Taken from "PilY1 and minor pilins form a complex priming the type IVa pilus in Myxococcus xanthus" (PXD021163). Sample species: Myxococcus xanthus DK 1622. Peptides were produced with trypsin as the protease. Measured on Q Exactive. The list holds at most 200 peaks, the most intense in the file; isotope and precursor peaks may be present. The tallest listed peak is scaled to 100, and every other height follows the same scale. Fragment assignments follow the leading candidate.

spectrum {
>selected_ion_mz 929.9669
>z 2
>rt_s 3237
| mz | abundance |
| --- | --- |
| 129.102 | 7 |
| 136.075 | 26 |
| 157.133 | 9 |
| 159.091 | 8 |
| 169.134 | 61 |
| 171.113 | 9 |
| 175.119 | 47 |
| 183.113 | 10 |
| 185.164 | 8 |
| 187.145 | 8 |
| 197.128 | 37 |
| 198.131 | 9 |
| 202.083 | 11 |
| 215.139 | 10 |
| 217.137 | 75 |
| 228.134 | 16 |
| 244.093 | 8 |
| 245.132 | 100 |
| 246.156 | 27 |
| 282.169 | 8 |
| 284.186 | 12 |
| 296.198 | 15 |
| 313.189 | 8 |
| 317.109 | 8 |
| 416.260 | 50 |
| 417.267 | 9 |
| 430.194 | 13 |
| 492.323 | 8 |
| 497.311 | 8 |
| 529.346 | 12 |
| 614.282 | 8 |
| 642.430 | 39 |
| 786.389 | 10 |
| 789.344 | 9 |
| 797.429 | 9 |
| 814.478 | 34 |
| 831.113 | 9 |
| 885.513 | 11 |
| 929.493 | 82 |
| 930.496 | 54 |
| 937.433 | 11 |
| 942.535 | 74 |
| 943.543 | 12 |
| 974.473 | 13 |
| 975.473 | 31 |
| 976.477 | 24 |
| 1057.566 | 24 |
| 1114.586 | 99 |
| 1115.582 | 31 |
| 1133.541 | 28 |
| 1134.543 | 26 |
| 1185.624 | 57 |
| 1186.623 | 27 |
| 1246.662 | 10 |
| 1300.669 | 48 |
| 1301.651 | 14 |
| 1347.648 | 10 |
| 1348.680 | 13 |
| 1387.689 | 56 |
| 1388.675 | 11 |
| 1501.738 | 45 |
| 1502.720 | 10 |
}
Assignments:
mz,ion
175.119,y1
246.156,y2
416.260,y4
529.346,y5
642.430,y6
814.478,y8
885.513,y9
942.535,y10
1057.566,y11
1114.586,y12
1185.624,y13
1387.689,y15
1501.738,y16
245.132,b2
217.137,a2
171.113,int. LG
202.083,int. NS
228.134,int. LN
244.093,int. DAG
317.109,int. NSD
430.194,int. LNSD
417.267,y4 iso1
943.543,y10 iso1
1115.582,y12 iso1
1186.623,y13 iso1
Proposed sequence: LMLNSDAGDGAGDILGLAR - 0.99
Mods: none | Calculated monoisotopic mass: 1857.9255 Da | Precursor error: -3.3 ppm | Intensity explained: 57% | Cleavages seen: 14 of 18 | Protein: Hydrolase, TatD family (MXAN_1382, Q1DCI4) | Protein positions: 211-229 | Organism: Myxococcus xanthus | Observed mass: 1857.919 Da | Order not fixed by the main ion series: L1-M2, S5-D6, G12-D13, G16-L17